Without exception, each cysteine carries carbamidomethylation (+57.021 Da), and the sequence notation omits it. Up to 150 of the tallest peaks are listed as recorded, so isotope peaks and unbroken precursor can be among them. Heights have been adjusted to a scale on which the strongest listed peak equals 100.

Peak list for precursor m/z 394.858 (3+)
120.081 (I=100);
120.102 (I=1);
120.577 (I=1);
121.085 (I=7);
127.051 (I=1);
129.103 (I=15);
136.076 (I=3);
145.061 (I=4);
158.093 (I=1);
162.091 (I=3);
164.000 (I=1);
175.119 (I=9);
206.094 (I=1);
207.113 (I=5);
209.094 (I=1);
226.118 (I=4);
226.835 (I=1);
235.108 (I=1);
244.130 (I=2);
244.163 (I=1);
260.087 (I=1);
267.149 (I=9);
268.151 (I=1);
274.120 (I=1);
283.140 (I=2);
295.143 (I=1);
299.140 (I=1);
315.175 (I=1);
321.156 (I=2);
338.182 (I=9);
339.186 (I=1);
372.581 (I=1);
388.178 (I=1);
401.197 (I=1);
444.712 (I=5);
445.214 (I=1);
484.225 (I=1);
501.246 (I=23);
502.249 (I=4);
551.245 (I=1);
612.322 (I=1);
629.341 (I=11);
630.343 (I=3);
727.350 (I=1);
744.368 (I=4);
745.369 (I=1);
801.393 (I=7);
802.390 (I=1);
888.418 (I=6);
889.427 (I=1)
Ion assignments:
immonium F: 120.081
y3: 501.246
y4: 629.341
y2: 338.182
a2: 267.149
y1: 175.119
y6: 801.393
immonium F isotope: 121.085
y7: 888.418
internal FS-CO: 207.113
y7++: 444.712
y3 isotope: 502.249
internal SG: 145.061
y5: 744.368
y4 isotope: 630.343
immonium Y: 136.076
y2-NH3: 321.156
internal DK: 244.130
y5 isotope: 745.369
internal SGD: 260.087
y6++: 401.197
y6 isotope: 802.390
y7 isotope: 889.427
y1-NH3: 158.093
y2 isotope: 339.186
a2 isotope: 268.151
internal FS: 235.108
y7++ isotope: 445.214
b2: 295.143
y4++: 315.175
internal SG-H2O: 127.051
Best match: FFSGDKYYR
Confidence in the match: 99%
Close rivals: -
Calculated monoisotopic mass: 1181.5506 Da
Explained intensity: 86%
Bond coverage: 7 of 8
Source protein: Vitronectin (VTN, P04004)
Location: 438-446
Species: Homo sapiens
Cleavage: one end was not made by the enzyme
Residues the ladder does not order: none

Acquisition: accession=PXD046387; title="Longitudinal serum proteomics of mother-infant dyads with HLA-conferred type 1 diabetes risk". The sample material stems from Homo sapiens. Sample details: material: serum; clinical group: HLA-conferred type 1 diabetes risk. For digestion, trypsin was used. Acquired on Q Exactive HF with HCD.